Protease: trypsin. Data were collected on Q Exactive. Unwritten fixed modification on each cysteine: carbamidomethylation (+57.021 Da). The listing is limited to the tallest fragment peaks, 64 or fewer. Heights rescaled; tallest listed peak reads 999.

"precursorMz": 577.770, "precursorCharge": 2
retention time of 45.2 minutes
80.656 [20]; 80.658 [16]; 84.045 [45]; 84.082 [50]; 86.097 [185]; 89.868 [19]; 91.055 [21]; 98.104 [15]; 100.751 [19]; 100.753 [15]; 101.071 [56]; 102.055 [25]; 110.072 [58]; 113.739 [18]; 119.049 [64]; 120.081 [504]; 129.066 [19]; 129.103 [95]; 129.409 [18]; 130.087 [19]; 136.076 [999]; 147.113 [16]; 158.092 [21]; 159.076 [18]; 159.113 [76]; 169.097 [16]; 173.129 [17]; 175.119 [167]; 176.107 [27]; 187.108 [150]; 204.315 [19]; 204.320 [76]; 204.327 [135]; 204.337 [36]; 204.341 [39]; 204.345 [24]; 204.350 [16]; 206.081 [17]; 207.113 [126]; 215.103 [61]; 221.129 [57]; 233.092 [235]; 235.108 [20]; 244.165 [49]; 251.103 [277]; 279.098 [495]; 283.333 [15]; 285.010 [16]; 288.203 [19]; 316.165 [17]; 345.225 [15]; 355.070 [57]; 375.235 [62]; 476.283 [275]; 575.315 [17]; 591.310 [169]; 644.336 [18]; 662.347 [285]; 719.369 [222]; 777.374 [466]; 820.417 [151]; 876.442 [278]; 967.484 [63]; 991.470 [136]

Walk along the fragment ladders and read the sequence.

With m/z 577.770 and charge 2+, the precursor has a neutral mass of 1153.525 Da.

In the y series, reading runs from the C-terminus and begins at water plus a proton (19.018):
y1 175.119: +156.101 = R
y2 288.203: +113.084 = L/I
y3 375.235: +87.032 = S
y4 476.283: +101.048 = T
y5 591.310: +115.027 = D
y6 662.347: +71.037 = A
y7 777.374: +115.027 = D
y8 876.442: +99.068 = V
y9 991.470: +115.028 = D
Remainder from the last y ion to MH+: 163.06 = Y

Peptide: YDVDADTSIR | calculated mass: 1153.525 Da. Telling L from I takes more than these masses.

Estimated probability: 99%
Ions assigned:
mz,ion
86.097,imm L/I
136.076,imm Y
158.092,y1-NH3
175.119,y1
215.103,int DV
251.103,a2
279.098,b2
288.203,y2
375.235,y3
476.283,y4
591.310,y5
644.336,y6-H2O
662.347,y6
777.374,y7
876.442,y8
991.470,y9
Another precursor seems to contribute: VSFTGSTEVAR, charge 2, m/z 577.30; its peaks: b2 187.108, y3 345.225, y5 575.315, y7 719.369, y8 820.417, y9 967.484